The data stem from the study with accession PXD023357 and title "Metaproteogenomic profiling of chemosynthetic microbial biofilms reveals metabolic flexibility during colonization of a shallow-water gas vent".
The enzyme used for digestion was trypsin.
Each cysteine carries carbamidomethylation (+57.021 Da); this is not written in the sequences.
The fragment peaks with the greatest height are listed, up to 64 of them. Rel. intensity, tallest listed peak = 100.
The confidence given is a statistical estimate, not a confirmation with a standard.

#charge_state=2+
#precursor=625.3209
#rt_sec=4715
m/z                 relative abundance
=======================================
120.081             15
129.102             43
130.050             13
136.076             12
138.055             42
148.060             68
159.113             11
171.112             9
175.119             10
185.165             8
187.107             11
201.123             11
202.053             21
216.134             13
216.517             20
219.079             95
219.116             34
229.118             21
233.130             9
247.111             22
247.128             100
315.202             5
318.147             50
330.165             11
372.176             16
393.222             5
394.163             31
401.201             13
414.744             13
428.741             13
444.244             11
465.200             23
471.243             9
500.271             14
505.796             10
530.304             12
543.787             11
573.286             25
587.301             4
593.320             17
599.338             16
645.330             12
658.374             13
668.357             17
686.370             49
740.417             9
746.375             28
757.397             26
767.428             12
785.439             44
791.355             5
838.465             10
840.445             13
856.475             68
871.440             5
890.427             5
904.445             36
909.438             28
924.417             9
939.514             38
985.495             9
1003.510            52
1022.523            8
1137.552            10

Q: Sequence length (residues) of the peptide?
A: 11 amino acid residues.

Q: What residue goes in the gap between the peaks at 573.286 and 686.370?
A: The gap is 113.084, which matches leucine or isoleucine (L/I), residue mass 113.084.

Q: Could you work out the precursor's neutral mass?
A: With 1.00728 as the proton mass, (m/z − 1.00728) × 2 = 1248.627 Da.

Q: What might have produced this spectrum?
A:
1) VSKEELVAM[Oxidation]VE	near certain, 99%

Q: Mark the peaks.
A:
y2: 247.128
internal AM[Oxidation]: 219.079
y1: 148.060
b8: 856.475
b9: 1003.510
internal VAM[Oxidation]: 318.147
b6: 686.370
b7: 785.439
b9-CH4SO: 939.514
internal M[Oxidation]V-CO: 219.116
y3: 394.163
b5: 573.286
y4: 465.200
internal M[Oxidation]V: 247.111
y2-H2O: 229.118
precursor-CH4SO^2: 593.320
b6-H2O: 668.357
internal EEL: 372.176
y5-CH4SO: 500.271
y4-CH4SO: 401.201
internal SK: 216.134
y1-H2O: 130.050
b8^2: 428.741
a6: 658.374
b7-H2O: 767.428
b4: 444.244
a2: 159.113
y3-CH4SO: 330.165
b2: 187.107
b8-H2O: 838.465
b9-H2O: 985.495
internal EELV: 471.243
internal VA: 171.112
b7^2: 393.222
b3: 315.202
y8-CH4SO: 871.440

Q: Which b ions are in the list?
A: b2, b3, b4, b5, b6, b7, b8 and b9.

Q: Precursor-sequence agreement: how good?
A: A theoretical m/z of 625.3209 puts the error at +0.1 ppm.

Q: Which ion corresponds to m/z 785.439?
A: The m/z 785.439 peak is b7, meaning the first 7 residues (VSKEELV), charge 1+.